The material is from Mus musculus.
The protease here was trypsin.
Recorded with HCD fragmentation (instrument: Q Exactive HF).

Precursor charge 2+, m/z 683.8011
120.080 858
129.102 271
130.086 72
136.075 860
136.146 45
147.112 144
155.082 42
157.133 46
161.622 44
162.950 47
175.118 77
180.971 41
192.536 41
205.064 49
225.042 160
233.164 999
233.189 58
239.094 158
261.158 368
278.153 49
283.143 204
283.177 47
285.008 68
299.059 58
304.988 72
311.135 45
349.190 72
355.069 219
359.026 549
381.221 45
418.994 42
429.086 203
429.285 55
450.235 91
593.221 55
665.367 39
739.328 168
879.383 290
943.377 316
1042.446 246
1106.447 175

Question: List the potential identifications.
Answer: LFYGM[Oxidation]SSDTAMK
Estimated probability: 0.99

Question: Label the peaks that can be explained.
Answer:
| m/z | ion |
|---|---|
| 120.080 | imm. F |
| 129.102 | y1-H2O |
| 130.086 | y1-NH3 |
| 136.075 | imm. Y |
| 147.112 | y1 |
| 205.064 | int(GM[Oxidation]) |
| 233.164 | a2 |
| 261.158 | b2 |
| 278.153 | y2 |
| 283.143 | int(FY-CO) |
| 311.135 | int(FY) |
| 349.190 | y3 |
| 450.235 | y4 |
| 739.328 | y7 |
| 879.383 | y9-CH4SO |
| 943.377 | y9 |
| 1042.446 | y10-CH4SO |
| 1106.447 | y10 |

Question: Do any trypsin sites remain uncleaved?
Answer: There are none.

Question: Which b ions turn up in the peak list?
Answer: b2.

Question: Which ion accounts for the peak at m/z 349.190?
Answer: The ion observed at m/z 349.190 is y3. It represents the last 3 residues (AMK), charge 1+.